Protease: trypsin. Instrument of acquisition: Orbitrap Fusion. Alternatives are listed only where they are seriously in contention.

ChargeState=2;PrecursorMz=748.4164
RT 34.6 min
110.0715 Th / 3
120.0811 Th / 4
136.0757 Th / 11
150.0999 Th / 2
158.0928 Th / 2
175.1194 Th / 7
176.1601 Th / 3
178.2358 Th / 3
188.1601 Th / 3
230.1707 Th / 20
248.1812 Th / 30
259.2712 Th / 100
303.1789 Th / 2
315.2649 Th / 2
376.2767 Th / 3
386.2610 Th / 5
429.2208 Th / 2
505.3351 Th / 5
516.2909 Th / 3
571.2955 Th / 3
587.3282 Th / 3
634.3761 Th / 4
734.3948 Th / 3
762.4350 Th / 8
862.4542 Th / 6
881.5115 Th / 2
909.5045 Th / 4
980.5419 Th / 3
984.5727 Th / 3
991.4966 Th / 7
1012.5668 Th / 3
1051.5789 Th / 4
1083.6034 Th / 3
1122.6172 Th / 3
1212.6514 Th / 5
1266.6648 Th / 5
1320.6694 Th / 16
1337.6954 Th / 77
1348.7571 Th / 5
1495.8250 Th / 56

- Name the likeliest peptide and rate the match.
  FK(+229.16)EQFAAAAAGR [99%]

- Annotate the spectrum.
  120.0811: F immonium, 158.0928: y1-NH3, 175.1194: y1, 230.1707: tag ion, 303.1789: y3, 505.3351: b2, 516.2909: y6, 587.3282: y7, 634.3761: b3, 734.3948: y8, 762.4350: b4, 862.4542: y9, 881.5115: a5, 909.5045: b5, 980.5419: b6, 991.4966: y10, 1051.5789: b7, 1122.6172: b8, 1348.7571: y11, 1495.8250: p

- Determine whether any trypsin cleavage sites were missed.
  Yes, 1; the enzyme did not cut after K2.

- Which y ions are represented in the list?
  y1, y3, y6, y7, y8, y9, y10 and y11.

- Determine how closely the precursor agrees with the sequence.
  We calculate m/z 748.4146, so the error is +2.4 ppm.